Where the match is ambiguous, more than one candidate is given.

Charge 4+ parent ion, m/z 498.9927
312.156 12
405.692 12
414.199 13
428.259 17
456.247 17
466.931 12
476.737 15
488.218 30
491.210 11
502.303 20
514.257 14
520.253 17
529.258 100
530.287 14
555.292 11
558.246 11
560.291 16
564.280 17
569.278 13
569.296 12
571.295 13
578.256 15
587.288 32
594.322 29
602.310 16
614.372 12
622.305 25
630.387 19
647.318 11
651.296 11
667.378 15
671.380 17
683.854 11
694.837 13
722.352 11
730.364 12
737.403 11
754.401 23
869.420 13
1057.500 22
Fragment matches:
mz,ion
667.378,y5
754.401,y6 +S
869.420,y7 +D
1057.500,y9 +ST
529.258,y9^2
622.305,y11^2 +SV
488.218,b5
587.288,b6 +V
476.737,y8-18^2
520.253,y9-18^2
694.837,y12-18^2
569.278,b6-18
Best hit: AMGVEVYSVSTDSHFVHK (prob. 90%)
Modifications: none; Formula: C88H133N23O28S; Monoisotopic mass: 1991.9411 Da; Mass error: +0.3 ppm; Share of listed intensity explained: 44%

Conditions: Sample from Phocaeicola dorei CL02T00C15. Recorded for this sample: strain: CL02T00C15; medium: SAB+ broth. enzyme=trypsin. Spectra from timsTOF Pro.